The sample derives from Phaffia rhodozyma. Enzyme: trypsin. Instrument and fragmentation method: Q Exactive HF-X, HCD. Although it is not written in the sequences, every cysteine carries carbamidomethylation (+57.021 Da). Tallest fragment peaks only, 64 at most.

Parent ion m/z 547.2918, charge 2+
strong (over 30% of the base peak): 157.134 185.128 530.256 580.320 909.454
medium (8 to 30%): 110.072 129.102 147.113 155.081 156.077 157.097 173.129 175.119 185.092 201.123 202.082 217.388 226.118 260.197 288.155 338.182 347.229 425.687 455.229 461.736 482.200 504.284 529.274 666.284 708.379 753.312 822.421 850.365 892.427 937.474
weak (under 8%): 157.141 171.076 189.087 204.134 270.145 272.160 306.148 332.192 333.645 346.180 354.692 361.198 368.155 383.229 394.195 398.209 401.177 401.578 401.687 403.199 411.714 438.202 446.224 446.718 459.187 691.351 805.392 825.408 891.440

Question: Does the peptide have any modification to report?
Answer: Yes, this peptide has a diglycine remnant of ubiquitin on K6.

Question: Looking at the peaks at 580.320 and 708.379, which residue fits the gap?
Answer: Gap of 128.059 observed, consistent with residue mass 128.059 for glutamine (Q).

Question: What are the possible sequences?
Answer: ALSNQK(+114.04)YR, 99%

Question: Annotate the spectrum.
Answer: 157.134 (a2), 173.129 (int. LS-CO), 175.119 (y1), 185.128 (b2), 201.123 (int. LS), 202.082 (int. SN), 272.160 (b3), 338.182 (y2), 346.180 (y4-NH3^2+), 354.692 (y4^2+), 403.199 (y5-NH3^2+), 411.714 (y5^2+), 446.224 (y6-H2O^2+), 446.718 (y6-NH3^2+), 455.229 (y6^2+), 580.320 (y3), 691.351 (y4-NH3), 708.379 (y4), 805.392 (y5-NH3), 822.421 (y5), 891.440 (y6-H2O), 892.427 (y6-NH3), 909.454 (y6)

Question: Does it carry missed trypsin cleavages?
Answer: None were missed.

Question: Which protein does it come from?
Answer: Antiviral helicase (A0A0F7SJY4), residues 235 to 242.

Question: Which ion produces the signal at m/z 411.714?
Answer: You are looking at y5^2+ at m/z 411.714, which corresponds to the last 5 residues (NQKYR), charge 2+.